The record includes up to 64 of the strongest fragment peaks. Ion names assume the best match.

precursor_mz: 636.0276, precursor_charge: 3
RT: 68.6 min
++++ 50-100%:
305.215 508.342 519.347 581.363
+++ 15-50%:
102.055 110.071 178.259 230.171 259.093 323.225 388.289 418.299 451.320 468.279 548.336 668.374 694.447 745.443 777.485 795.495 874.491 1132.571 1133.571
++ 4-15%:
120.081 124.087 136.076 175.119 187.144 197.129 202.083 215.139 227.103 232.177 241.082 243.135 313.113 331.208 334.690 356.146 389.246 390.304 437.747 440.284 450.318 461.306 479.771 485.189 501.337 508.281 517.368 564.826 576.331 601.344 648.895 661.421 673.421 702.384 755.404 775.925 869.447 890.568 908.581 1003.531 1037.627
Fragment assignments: 451.320 = y1, 508.342 = y2, 668.374 = y3, 334.690 = y3^2+, 755.404 = y4, 869.447 = y5, 468.279 = b1, 581.363 = b2, 694.447 = b3, 795.495 = b4, 908.581 = b5, 1037.627 = b6, 777.485 = b4-H2O, 890.568 = b5-H2O, 440.284 = a1, 187.144 = int. LT-CO, 197.129 = int. LT-H2O, 202.083 = int. NS, 215.139 = int. LT, 243.135 = int. LE, 102.055 = imm(E), 136.076 = imm(Y), 305.215 = cleaved tag
Shortlist: {"(+304.21)-YILTLENSC(+57.02)GK(+304.21)": 0.99}
Modifications: a TMTpro tag on the N-terminus, carbamidomethylation on C9 and a TMTpro tag on K11
Calculated mass: 1905.0527 Da
Mass error: +4.3 ppm
Intensity explained: 51%
Bonds covered: 10 of 10
Protein: Titin (Ttn, A2ASS6)
Organism: Mus musculus
Observed mass: 1905.061 Da
Order not fixed by the main ion series: none

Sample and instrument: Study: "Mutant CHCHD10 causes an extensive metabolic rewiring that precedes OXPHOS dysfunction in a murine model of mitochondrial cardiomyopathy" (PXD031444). The sample was sourced from Mus musculus. The sample: material: heart. Cleavage enzyme: trypsin. Data were collected with HCD fragmentation on Orbitrap Fusion Lumos.